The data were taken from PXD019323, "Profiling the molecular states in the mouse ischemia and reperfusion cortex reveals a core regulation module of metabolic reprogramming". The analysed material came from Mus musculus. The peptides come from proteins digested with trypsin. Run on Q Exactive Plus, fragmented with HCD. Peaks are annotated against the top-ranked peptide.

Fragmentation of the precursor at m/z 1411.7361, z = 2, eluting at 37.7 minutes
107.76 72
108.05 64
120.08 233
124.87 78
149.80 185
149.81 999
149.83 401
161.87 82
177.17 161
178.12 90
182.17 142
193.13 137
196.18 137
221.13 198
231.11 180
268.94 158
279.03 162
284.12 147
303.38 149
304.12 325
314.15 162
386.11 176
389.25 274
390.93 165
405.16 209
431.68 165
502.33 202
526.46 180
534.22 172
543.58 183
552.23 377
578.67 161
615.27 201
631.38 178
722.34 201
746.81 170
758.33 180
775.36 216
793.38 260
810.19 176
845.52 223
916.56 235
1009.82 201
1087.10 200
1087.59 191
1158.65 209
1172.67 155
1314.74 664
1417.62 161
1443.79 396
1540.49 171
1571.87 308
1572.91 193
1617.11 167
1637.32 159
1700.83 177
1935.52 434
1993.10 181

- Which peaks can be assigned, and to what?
  120.08 [imm(F)], 221.13 [a2], 231.11 [b2-18], 304.12 [int. TSD], 389.25 [y3], 405.16 [int. TTSD], 502.33 [y4], 534.22 [b5-18], 552.23 [b5], 631.38 [y5], 722.34 [b7], 775.36 [b8-18], 793.38 [b8], 845.52 [y6], 916.56 [y7], 1158.65 [y9], 1314.74 [y11], 1443.79 [y12], 1571.87 [y13]

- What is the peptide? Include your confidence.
  FTTSDVAAIETDKEGVQNAK(hib)EILTR, fairly high

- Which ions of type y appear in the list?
  y3, y4, y5, y6, y7, y9, y11, y12 and y13.

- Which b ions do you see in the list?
  b5, b7 and b8.